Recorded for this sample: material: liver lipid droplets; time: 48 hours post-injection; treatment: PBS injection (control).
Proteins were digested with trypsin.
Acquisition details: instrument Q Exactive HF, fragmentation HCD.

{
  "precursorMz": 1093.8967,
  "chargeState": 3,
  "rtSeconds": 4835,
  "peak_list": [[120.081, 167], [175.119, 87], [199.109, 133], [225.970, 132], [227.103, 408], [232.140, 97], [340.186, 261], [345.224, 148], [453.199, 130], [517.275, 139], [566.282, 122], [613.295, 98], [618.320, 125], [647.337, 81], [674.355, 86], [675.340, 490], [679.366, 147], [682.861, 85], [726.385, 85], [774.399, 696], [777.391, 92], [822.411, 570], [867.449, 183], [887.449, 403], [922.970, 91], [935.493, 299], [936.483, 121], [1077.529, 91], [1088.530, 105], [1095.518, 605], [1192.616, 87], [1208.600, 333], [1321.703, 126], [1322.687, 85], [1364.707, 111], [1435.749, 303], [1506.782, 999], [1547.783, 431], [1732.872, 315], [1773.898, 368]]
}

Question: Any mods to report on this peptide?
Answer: Yes, it has carbamidomethylation on C22.

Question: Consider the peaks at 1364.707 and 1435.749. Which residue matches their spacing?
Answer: The peaks are 71.042 apart, matching alanine (A) with residue mass 71.037.

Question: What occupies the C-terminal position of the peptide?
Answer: R, arginine.

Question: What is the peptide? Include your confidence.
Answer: TSESVLLHPLDTAAAPEPELLC(cam)IFGTGDLGR [confident]

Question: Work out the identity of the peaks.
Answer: b15 at 1506.782; y14++ at 774.399; y10 at 1095.518; y8 at 822.411; y7 at 675.340; y14 at 1547.783; internal PE at 227.103; y16++ at 887.449; y16 at 1773.898; y11 at 1208.600; b17 at 1732.872; b14 at 1435.749; y9 at 935.493; internal PEL at 340.186; b8 at 867.449; immonium F at 120.081; y3 at 345.224; internal PEPELL at 679.366; y5 at 517.275; internal PE-CO at 199.109; internal PEPE at 453.199; y12 at 1321.703; y6 at 618.320; internal PEPEL at 566.282; b13 at 1364.707; y2 at 232.140; y17++ at 922.970; y10-H2O at 1077.529; b11 at 1192.616; y1 at 175.119; b25-H2O++ at 1322.687; internal PELLC(cam)I at 726.385; b13++ at 682.861; b12++ at 647.337

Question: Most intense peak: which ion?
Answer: Identity of m/z 1506.782: b15 - the first 15 residues (TSESVLLHPLDTAAA), charge 1+.

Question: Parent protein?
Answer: Putative metalloreductase STEAP4 (SMAX5B_011760, A0A2U9AYC5), residues 30 to 60 (not unique: other genes encoding it, 1).

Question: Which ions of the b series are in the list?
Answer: b8, b11, b12, b13, b14, b15 and b17.

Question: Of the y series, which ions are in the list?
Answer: y1, y2, y3, y5, y6, y7, y8, y9, y10, y11, y12, y14, y16 and y17.